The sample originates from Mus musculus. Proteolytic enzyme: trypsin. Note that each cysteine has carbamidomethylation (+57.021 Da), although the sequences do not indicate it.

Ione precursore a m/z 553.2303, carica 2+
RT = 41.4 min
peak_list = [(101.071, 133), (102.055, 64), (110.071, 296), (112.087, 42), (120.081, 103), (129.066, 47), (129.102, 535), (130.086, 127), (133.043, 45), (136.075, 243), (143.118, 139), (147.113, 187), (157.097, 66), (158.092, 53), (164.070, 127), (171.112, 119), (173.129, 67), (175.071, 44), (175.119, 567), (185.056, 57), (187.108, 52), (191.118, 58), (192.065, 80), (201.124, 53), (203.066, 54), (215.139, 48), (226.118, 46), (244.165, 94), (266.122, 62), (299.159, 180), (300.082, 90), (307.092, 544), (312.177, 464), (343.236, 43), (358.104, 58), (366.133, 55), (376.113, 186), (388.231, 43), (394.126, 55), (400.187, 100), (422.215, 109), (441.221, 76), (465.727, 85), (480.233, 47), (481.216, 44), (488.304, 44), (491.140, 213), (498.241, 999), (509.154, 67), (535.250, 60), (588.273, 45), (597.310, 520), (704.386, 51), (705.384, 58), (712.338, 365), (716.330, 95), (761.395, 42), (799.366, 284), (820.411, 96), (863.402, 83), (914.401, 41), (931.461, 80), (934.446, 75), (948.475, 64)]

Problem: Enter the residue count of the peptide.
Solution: 9 amino acid residues.

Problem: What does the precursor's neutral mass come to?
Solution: (m/z − 1.00728) × 2 = 1104.446 Da.

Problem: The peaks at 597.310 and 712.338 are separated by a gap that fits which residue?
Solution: Observed difference: 115.028. Matching residue: aspartate (D). Residue mass: 115.027.

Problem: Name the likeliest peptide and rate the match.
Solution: [+27.9949]-YDSDVGEHR 90%

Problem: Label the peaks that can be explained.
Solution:
mz,ion
498.241,y4
175.119,y1
307.092,b2
129.102,int. VG-CO
597.310,y5
312.177,y2
712.338,y6
110.071,imm(H)
799.366,y7
136.075,imm(Y)
491.140,b4-H2O
376.113,b3-H2O
299.159,y5 2+
164.070,a1
400.187,y7 2+
192.065,b1
441.221,y3
509.154,b4
157.097,int. VG
102.055,imm(E)
185.056,int. DS-H2O
394.126,b3
366.133,a3
203.066,int. DS
158.092,y1-NH3
480.233,y4-H2O
175.071,int. DS-CO
481.216,y4-NH3
112.087,imm(R-NH3)
914.401,y8

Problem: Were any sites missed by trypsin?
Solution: Count: 0.